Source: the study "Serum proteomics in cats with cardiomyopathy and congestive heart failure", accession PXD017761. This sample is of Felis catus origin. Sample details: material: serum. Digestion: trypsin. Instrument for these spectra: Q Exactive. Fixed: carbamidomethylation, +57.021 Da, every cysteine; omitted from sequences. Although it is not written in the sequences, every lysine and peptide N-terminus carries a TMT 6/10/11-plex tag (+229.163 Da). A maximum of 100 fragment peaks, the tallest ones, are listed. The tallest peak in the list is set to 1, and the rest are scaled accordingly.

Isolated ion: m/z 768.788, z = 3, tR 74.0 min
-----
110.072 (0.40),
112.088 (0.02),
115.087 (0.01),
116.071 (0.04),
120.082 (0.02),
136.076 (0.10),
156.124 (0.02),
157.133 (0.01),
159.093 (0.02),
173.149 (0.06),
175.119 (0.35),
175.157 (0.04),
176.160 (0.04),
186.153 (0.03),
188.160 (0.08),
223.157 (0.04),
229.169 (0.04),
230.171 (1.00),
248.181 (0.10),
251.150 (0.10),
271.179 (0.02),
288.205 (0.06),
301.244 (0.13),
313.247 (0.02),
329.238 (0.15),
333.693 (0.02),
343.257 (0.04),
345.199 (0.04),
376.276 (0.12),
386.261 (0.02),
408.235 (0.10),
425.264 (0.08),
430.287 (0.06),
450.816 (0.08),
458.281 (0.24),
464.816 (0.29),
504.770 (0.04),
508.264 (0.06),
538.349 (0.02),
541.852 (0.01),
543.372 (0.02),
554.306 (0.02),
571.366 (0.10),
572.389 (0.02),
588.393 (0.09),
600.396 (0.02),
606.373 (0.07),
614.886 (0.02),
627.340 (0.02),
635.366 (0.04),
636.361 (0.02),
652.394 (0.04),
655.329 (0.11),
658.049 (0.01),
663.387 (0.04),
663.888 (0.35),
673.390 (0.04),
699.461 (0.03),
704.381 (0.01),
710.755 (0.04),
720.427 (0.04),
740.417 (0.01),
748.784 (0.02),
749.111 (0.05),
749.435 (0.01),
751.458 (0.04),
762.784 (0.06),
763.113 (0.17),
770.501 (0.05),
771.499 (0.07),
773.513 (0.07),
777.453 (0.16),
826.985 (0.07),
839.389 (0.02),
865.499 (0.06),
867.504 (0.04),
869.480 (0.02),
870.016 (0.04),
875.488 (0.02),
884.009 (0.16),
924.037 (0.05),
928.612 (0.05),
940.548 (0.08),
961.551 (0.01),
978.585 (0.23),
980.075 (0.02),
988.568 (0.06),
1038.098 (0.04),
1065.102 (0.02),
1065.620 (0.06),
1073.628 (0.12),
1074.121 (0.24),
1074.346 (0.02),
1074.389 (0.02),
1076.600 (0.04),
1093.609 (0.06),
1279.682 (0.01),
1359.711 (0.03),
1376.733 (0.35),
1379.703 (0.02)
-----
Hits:
#1 VELKPGEDLNVNIHLR: very high, 99%
Share of listed intensity explained: 70% | Bond coverage: 15 of 15 | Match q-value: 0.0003 | Protein match: Complement C3 (C3, A0ABI8ASK7) | Residues: 462-477 | Organism: Felis catus | Neutral mass: 2303.342 Da | Order taken from the database: none
Annotated peaks: Imm-H 110.072, Imm-R-NH3 112.088, y1 175.119, internal IH-CO 223.157, tag ion 230.171, internal IH 251.150, y2-NH3 271.179, y2 288.205, a1 301.244, b1 329.238, y3-NH3 408.235, y3 425.264, a2 430.287, b2 458.281, b4(2+) 464.816, y4 538.349, b6(2+) 541.852, a3 543.372, b3 571.366, internal ELK 600.396, b7(2+) 606.373, y5-NH3 635.366, y5 652.394, b8(2+) 663.888, b9(2+) 720.427, y6 751.458, precursor-H2O(3+) 762.784, precursor-NH3(3+) 763.113, b10(2+) 777.453, b11(2+) 826.985, y7 865.499, y13(2+) 867.504, b12-NH3(2+) 875.488, b12(2+) 884.009, y14(2+) 924.037, b4 928.612, b13(2+) 940.548, y8-NH3 961.551, y8 978.585, y15(2+) 988.568, b15(2+) 1065.620, y9-NH3 1076.600, y9 1093.609, y11 1279.682, y12-NH3 1359.711, y12 1376.733